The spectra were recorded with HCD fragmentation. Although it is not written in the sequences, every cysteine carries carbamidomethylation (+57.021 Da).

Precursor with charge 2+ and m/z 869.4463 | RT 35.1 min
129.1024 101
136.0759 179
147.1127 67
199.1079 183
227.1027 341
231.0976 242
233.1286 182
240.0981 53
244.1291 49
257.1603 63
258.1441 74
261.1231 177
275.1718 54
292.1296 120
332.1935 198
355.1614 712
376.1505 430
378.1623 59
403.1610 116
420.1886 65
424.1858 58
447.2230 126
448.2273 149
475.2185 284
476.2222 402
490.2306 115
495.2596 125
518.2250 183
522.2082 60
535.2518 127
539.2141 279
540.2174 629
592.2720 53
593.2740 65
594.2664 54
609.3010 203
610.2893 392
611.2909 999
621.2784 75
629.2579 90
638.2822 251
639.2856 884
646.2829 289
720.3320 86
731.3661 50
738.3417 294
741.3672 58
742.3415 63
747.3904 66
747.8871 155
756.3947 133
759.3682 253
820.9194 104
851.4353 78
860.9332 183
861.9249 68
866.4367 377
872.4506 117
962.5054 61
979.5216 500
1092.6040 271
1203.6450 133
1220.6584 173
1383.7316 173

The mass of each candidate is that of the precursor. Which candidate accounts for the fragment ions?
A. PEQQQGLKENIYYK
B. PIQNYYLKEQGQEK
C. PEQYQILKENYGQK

PEQYQILKENYGQK, labeled C. The number of matched b and y ions is 6 for A, 2 for B and 19 for C.

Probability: 99%
Peak annotations: b_3 at 355.1614; y_8 at 979.5216; y_7 at 866.4367; b_2 at 227.1027; y_6 at 738.3417; b_5 at 646.2829; y_9 at 1092.6040; b_6 at 759.3682; y_5 at 609.3010; y_3 at 332.1935; b_4 at 518.2250; prec-NH3^2 at 860.9332; a_2 at 199.1079; immonium Y at 136.0759; y_10 at 1220.6584; y_11 at 1383.7316; y_12-NH3^2 at 747.8871; y_10-NH3 at 1203.6450; y_12^2 at 756.3947; int KENY at 535.2518; y_4 at 495.2596; int QY at 292.1296; b_7 at 872.4506; a_4 at 490.2306; y_13^2 at 820.9194; y_1-H2O at 129.1024; b_5-NH3 at 629.2579; y_6-H2O at 720.3320; y_2-NH3 at 258.1441; y_1 at 147.1127; y_12-H2O^2 at 747.3904; int QYQ at 420.1886; b_6-NH3 at 742.3415; y_2-H2O at 257.1603; y_2 at 275.1718; y_5-NH3 at 592.2720